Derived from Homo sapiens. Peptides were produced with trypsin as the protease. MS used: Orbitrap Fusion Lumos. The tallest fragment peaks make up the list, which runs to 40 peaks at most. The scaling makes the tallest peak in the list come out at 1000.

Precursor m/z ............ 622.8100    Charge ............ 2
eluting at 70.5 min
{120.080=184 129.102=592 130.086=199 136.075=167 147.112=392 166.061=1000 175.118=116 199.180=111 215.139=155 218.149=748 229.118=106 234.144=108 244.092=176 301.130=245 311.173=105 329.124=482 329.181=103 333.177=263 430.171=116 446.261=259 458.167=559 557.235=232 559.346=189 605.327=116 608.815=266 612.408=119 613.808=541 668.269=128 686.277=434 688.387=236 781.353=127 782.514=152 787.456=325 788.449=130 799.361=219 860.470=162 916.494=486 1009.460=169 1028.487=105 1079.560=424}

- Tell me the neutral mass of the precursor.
  Multiplying (m/z − 1.00728) by 2 gives a neutral mass of 1243.605 Da.

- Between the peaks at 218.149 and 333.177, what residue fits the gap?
  Here the gap is 115.028, a match for aspartate (D) with its residue mass of 115.027.

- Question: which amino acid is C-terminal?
  It is lysine (K).

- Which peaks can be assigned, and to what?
    147.112 y1 +K
  218.149 y2 +A
  333.177 y3 +D
  446.261 y4 +L
  559.346 y5 +I
  688.387 y6 +E
  787.456 y7 +V
  916.494 y8 +E
  1079.560 y9 +Y
  166.061 b1 +[Formyl]-H
  329.124 b2 +Y
  458.167 b3 +E
  557.235 b4 +V
  686.277 b5 +E
  799.361 b6 +I
  129.102 y1-H2O
  130.086 y1-NH3
  668.269 b5-H2O
  781.353 b6-H2O
  1009.460 b8-H2O
  301.130 a2
  430.171 a3
  613.808 parent-H2O^2+
  229.118 int EV
  136.075 immonium Y

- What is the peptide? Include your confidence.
  1. [Formyl]-HYEVEILDAK - 90%

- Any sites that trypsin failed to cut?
  Zero missed sites.

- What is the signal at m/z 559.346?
  m/z 559.346 corresponds to y5, i.e. the last 5 residues (ILDAK), charge 1+.